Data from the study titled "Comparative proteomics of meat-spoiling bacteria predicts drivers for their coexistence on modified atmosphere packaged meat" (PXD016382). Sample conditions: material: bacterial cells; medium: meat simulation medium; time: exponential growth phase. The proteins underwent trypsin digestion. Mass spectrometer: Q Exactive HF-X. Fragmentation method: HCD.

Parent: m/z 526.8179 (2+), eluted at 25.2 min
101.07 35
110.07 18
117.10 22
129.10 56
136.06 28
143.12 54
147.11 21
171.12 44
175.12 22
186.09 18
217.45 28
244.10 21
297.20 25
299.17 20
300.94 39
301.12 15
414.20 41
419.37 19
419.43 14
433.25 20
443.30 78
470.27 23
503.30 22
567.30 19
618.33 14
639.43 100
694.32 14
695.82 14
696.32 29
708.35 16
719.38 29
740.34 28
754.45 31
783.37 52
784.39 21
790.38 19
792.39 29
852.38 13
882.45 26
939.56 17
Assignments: 101.07 = immonium Q, 129.10 = y(1)-H2O, 143.12 = a(2), 147.11 = y(1), 171.12 = b(2), 297.20 = internal PAK, 299.17 = b(3), 301.12 = internal GQD, 414.20 = b(4), 433.25 = y(8)-NH3++, 443.30 = y(4), 470.27 = y(9)++, 639.43 = y(6), 754.45 = y(7)
Assignment: LGQDPVPAKK, very strong
Modified residues: none; Elemental formula: C47H81N13O14; Share of listed intensity explained: 49%; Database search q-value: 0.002; Observed mass: 1051.621 Da